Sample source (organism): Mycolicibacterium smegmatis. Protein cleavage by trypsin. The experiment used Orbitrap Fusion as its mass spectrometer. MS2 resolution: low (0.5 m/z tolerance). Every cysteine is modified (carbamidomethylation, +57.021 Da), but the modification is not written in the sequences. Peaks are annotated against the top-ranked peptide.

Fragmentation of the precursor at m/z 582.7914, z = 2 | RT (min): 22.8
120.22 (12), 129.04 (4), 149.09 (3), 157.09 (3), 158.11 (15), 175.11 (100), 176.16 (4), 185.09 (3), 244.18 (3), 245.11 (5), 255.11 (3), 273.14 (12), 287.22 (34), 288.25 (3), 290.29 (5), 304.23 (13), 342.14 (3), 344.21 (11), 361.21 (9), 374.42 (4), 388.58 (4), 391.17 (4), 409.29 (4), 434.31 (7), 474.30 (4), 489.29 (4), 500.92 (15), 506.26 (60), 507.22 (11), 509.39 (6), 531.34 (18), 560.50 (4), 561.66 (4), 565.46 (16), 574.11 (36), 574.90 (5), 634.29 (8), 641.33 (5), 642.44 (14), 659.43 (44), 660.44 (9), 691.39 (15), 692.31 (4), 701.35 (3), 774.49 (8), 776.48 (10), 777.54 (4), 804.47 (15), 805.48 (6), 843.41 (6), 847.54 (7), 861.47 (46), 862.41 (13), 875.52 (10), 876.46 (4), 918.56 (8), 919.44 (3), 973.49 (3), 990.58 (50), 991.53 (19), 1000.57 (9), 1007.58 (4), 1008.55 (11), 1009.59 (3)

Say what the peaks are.
ion	m/z
y1	175.11
y2	290.29
y3	361.21
y4	474.30
y5	531.34
y6	659.43
y7	774.49
y8	861.47
y9²⁺	509.39
b2	304.23
b3	391.17
b4	506.26
b5	634.29
b6	691.39
b7	804.47
b8	875.52
b9	990.58
y1-H2O	157.09
y1-NH3	158.11
y2-NH3	273.14
y3-NH3	344.21
y6-H2O	641.33
y6-NH3	642.44
y8-H2O	843.41
y9-NH3	1000.57
b2-NH3	287.22
b4-NH3	489.29
b9-NH3	973.49
a7	776.48
a8	847.54
prec-H2O²⁺	574.11
b4 isotope	507.22
y6 isotope	660.44
b6 isotope	692.31
b7 isotope	805.48
y8 isotope	862.41
b8 isotope	876.46
b9 isotope	991.53

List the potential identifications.
FRSDQGLADR - confident

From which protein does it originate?
Valine--tRNA ligase (valS, I7G5N8), residues 751 to 760.

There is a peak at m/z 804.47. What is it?
m/z 804.47, ion b7, the first 7 residues (FRSDQGL), charge 1+.

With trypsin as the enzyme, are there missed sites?
1 skipped, after R2.